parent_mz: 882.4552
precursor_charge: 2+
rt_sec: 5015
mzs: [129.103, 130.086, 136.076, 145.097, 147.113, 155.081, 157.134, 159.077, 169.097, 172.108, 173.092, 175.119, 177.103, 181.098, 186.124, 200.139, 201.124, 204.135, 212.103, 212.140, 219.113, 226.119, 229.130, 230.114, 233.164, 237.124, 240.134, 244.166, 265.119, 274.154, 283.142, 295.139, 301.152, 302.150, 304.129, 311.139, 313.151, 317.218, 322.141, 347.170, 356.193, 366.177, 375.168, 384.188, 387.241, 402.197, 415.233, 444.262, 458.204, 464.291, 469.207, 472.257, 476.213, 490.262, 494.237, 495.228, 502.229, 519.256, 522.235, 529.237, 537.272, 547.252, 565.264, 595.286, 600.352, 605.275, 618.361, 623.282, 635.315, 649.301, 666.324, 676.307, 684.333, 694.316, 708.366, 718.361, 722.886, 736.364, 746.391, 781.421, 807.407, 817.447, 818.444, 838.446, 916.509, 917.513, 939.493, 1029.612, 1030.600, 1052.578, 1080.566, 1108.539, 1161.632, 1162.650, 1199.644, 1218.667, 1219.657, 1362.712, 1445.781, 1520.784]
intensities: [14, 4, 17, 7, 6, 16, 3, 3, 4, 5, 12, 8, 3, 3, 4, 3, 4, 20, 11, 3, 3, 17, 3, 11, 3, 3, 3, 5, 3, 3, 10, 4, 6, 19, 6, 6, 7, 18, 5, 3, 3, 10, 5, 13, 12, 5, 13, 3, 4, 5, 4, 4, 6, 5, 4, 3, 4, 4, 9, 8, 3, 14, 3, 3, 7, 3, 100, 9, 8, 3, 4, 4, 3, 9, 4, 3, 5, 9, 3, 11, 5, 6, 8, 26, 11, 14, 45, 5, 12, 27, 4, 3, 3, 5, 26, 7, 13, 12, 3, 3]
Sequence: ATAGTYFITGYPGFIGK
Reliability: 50%
Lower-ranked matches: ATAGTYFLTGYPGFIGK (prob. 50%)
The sequence fits with Ile and with Leu.
Matched peaks for the leading candidate:
129.103 → y1-H2O
130.086 → y1-NH3
136.076 → imm. Y
145.097 → a2
147.113 → y1
155.081 → b2-H2O
159.077 → int(GT)
173.092 → b2
186.124 → y2-H2O
204.135 → y2
212.103 → int(TAG-H2O)
226.119 → b3-H2O
230.114 → int(TAG)
237.124 → int(TY-CO)
265.119 → int(TY)
283.142 → b4-H2O
301.152 → b4
302.150 → int(PGF)
304.129 → int(GTY-H2O)
311.139 → int(YF)
317.218 → y3
322.141 → int(GTY)
375.168 → int(GYPG)
384.188 → b5-H2O
402.197 → b5
415.233 → int(PGFI)
464.291 → y4
469.207 → int(GTYF)
472.257 → int(PGFIG)
547.252 → b6-H2O
565.264 → b6
618.361 → y6
694.316 → b7-H2O
781.421 → y7
807.407 → b8-H2O
838.446 → y8
939.493 → y9
1052.578 → y10
1199.644 → y11
1362.712 → y12
1520.784 → y14

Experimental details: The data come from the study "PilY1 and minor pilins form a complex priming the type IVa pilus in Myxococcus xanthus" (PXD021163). This one is from Myxococcus xanthus DK 1622. The peptides come from proteins digested with trypsin. These spectra were measured on Q Exactive.